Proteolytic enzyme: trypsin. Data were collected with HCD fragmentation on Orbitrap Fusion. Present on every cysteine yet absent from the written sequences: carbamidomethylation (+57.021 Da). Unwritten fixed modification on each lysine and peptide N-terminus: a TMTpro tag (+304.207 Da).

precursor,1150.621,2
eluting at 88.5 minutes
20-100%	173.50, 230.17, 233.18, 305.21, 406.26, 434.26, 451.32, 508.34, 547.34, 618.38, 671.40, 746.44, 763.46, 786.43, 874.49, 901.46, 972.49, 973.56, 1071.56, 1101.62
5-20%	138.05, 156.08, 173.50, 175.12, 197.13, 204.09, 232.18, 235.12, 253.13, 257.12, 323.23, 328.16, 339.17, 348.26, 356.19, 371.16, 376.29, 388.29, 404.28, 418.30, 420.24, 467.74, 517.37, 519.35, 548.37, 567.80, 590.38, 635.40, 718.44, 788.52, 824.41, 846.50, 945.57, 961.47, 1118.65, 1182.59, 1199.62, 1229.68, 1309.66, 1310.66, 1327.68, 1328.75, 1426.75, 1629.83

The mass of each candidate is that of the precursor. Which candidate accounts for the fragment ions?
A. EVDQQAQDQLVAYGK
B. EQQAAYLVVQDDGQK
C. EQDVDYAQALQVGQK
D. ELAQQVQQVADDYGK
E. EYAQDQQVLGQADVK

The answer is ELAQQVQQVADDYGK, option D. Count of matched b and y ions: 5 for A, 2 for B, 2 for C, 20 for D and 2 for E.

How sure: very high
Peak annotations: 434.26 b1 | 874.49 b5 | 451.32 y1 | 618.38 b3 | 973.56 b6 | 547.34 b2 | 305.21 tag ion | 746.44 b4 | 671.40 y3 | 508.34 y2 | 972.49 y6 | 786.43 y4 | 901.46 y5 | 406.26 a1 | 1101.62 b7 | 1071.56 y7 | 1229.68 b8 | 519.35 a2 | 846.50 a5 | 1328.75 b9 | 1327.68 y9 | 945.57 a6 | 718.44 a4 | 1426.75 y10 | 1182.59 y8-NH3 | 590.38 a3 | 257.12 internal QQ | 1310.66 y9-NH3 | 356.19 internal QQV | 1199.62 y8 | 1309.66 y9-H2O | 328.16 internal AQQ | 1629.83 b12